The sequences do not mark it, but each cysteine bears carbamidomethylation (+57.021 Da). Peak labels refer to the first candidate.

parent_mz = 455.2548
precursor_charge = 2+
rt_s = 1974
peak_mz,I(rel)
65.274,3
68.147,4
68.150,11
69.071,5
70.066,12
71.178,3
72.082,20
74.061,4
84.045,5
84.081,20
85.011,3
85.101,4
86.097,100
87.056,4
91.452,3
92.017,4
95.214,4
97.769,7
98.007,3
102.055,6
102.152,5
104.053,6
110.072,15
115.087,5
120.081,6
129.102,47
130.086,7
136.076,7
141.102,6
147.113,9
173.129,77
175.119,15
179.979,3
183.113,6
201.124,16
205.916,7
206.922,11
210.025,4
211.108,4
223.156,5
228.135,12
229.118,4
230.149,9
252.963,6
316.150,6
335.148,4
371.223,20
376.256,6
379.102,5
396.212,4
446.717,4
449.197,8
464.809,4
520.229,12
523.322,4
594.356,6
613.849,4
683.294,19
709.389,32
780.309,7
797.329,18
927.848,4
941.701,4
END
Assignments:
- y1 +K, 147.113
- y3 +TK, 376.256
- y4 +F, 523.322
- y5 +A, 594.356
- y6 +D, 709.389
- b2 +SI, 201.124
- b3 +D, 316.150
- y1-H2O, 129.102
- y1-NH3, 130.086
- b2-H2O, 183.113
- a2, 173.129
- int. ID, 229.118
- int. TK, 230.149
- Imm-T, 74.061
- Imm-K-NH3, 84.081
- Imm-L/I, 86.097
- Imm-F, 120.081
Sequences that fit:
1) SIDAFTKK | 98%
Mods: none; Backbone bonds with an ion: 5 of 7; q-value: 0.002; Observed mass: 908.495 Da; Stretches of unproven order: S1-I2, T6-K7

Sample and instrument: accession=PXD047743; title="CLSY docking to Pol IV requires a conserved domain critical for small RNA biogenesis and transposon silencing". Sample species: Arabidopsis thaliana. The sample: material: flowers, immunoprecipitated. Enzyme: trypsin. Spectrometer: Q Exactive.